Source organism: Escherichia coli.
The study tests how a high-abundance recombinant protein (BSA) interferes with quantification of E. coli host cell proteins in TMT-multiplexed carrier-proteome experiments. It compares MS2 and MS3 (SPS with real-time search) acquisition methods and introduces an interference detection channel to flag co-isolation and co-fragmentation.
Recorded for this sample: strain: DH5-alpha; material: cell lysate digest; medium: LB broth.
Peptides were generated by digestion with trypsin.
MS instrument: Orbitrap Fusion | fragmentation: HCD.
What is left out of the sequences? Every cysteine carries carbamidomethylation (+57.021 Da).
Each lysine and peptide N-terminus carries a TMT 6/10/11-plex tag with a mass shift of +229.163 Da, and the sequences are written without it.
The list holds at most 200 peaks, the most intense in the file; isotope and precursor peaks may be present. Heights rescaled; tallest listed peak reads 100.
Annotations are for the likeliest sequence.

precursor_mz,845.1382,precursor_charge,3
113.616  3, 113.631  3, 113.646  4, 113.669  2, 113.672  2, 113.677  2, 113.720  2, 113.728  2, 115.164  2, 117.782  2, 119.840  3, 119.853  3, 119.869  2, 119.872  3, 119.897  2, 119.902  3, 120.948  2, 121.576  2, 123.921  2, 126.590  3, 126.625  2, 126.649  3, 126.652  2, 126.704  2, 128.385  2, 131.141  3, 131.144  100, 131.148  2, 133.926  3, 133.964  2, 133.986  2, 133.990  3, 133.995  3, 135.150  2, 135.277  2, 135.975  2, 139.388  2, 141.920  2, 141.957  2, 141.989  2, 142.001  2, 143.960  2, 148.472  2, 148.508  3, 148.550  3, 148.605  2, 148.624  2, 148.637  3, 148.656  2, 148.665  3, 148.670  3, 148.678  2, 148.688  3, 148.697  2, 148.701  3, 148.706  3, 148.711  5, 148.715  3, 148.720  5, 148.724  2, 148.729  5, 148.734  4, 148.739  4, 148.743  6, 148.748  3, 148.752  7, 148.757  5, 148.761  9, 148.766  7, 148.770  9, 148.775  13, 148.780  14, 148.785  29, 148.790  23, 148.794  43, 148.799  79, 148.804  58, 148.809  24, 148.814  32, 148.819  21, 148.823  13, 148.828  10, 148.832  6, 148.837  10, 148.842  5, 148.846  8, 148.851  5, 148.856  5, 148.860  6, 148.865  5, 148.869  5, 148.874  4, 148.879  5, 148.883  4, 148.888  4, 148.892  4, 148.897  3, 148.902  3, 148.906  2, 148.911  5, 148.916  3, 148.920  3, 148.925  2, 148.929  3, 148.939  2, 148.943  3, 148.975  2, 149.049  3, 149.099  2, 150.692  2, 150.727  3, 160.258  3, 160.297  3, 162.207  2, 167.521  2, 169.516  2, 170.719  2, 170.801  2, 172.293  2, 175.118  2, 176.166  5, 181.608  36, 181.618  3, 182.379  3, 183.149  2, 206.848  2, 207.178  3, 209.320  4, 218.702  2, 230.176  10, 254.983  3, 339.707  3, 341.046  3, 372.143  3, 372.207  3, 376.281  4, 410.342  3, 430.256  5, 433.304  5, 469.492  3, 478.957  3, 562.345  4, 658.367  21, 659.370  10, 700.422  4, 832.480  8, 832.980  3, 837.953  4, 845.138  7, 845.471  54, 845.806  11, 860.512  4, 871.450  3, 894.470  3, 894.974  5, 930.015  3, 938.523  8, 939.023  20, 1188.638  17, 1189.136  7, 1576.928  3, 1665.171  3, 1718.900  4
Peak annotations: reporter (131.141); reporter (131.144); reporter (131.148); y1 (376.281); b2 (430.256); y2 (433.304); y3 (562.345); b4 (658.367); b4 isotope (659.370); y11^2 (832.480); y11^2 isotope (832.980); prec^3 (845.138); y6 (860.512); b12^2 (894.470); b12^2 isotope (894.974); y13-NH3^2 (930.015); y13^2 (938.523); y9-NH3 (1188.638)
Peptide: AELDPDKTVMDNLAEGK 0.90
PTMs: only the fixed ones | Elemental formula: C101[13C]12H188N23[15N]3O36S | Calculated monoisotopic mass: 2532.3714 Da | Error: +8.4 ppm | Matched intensity: 19% | Cleavages seen: 8 of 16 | Source protein: ATP-binding protein Uup (uup, P43672) | Protein positions: 392-408 | Observed mass: 2532.393 Da